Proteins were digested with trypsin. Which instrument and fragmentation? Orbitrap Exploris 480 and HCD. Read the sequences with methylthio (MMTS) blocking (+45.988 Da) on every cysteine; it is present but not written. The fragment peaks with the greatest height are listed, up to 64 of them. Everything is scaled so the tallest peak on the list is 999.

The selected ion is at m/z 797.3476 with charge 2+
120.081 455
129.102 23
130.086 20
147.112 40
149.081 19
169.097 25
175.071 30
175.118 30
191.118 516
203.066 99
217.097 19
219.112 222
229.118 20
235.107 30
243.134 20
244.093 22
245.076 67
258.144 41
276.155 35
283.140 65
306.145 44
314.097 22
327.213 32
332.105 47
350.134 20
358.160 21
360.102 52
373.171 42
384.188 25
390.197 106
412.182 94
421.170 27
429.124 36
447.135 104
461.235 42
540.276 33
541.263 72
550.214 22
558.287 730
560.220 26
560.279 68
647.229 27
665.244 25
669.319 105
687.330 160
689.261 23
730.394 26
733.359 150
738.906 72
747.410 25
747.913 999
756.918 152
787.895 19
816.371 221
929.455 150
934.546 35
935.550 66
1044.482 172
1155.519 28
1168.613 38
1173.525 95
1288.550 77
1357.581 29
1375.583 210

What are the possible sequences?
AFSDEDLEEPANEK (99%)

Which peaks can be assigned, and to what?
{"y5": 558.29, "a2": 191.12, "Imm-F": 120.08, "b2": 219.11, "y7": 816.37, "y12": 1375.58, "y9": 1044.48, "y6": 687.33, "y8": 929.46, "y3": 390.20, "y6-H2O": 669.32, "int SDED": 447.14, "int SD": 203.07, "y10": 1173.53, "int EPAN": 412.18, "y11": 1288.55, "y5-NH3": 541.26, "int DE": 245.08, "int PAN": 283.14, "int DED": 360.10, "b3": 306.15, "y3-NH3": 373.17, "y4": 461.24, "y2-H2O": 258.14, "y1": 147.11, "y2": 276.16, "y5-H2O": 540.28, "int SD-CO": 175.07, "int FS": 235.11, "y12-H2O": 1357.58, "y10-H2O": 1155.52, "b6-H2O": 647.23, "b4": 421.17, "b6": 665.24, "int PA": 169.10, "y1-H2O": 129.10, "b5": 550.21, "int NE": 244.09, "int EDL": 358.16, "int LE": 243.13, "int DL": 229.12, "y1-NH3": 130.09, "int FSD": 350.13, "int FS-H2O": 217.10}

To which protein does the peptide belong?
Tudor domain-containing protein (Mp_3g13850, A0AAF6B0I9), residues 1520 to 1533; number of other genes with the same peptide: 1.

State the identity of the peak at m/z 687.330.
The ion y6 accounts for m/z 687.330: the last 6 residues (EPANEK), charge 1+.

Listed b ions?
b2, b3, b4, b5 and b6.